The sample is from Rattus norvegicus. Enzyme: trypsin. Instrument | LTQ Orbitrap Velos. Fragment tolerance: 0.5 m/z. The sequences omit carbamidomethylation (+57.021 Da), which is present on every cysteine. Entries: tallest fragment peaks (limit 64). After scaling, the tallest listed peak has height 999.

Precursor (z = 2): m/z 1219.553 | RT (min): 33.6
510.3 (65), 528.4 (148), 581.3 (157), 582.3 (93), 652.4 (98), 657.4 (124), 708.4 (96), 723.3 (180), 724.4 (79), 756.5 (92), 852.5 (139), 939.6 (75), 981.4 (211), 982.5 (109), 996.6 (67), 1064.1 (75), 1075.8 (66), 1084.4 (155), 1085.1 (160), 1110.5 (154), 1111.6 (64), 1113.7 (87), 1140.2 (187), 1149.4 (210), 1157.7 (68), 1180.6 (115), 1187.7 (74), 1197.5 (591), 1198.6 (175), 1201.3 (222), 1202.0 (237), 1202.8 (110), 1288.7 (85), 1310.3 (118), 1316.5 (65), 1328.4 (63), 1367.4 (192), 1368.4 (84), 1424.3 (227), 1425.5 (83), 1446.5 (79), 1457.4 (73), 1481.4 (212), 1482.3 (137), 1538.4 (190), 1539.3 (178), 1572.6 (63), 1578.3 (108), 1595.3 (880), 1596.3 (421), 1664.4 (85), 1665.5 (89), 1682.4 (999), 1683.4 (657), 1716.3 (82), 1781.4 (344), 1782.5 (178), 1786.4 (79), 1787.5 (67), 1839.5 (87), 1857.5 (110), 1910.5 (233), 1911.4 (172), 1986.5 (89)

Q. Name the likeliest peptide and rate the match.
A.
- [+42.0106]-VEKEEVSGGGGGISEEEAAQYDR - 99%

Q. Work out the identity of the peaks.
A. 1682.4 y17, 1595.3 y16, 1683.4 y17 13C, 1197.5 y10, 1596.3 y16 13C, 1781.4 y18, 1910.5 y19, 1424.3 y13, 1481.4 y14, 981.4 y8, 1367.4 y12, 1538.4 y15, 723.3 y6, 1539.3 y15 13C, 1782.5 y18 13C, 1198.6 y10 13C, 1911.4 y19 13C, 1084.4 y21++, 1110.5 y9 or b12-H2O, 1482.3 y14 13C, 1310.3 y11, 1857.5 b19, 982.5 y8 13C, 1839.5 b19-H2O, 1368.4 y12 13C, 1425.5 y13 13C, 1786.4 b18, 724.4 y6 13C, 1457.4 b15, 1787.5 b18 13C, 510.3 b4-H2O, 1328.4 b14

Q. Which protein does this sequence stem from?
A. SUMO-activating enzyme subunit 1 (Sae1, Q6AXQ0), residues 2 to 24; the same sequence is also encoded elsewhere (other genes: 1).

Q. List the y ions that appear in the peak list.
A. y6, y8, y10, y11, y12, y13, y14, y15, y16, y17, y18, y19 and y21.

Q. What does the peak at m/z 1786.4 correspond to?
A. m/z 1786.4 is assigned as b18, that is, the first 18 residues (VEKEEVSGGGGGISEEEA), charge 1+.

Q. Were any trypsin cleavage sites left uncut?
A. missed=1; after K3.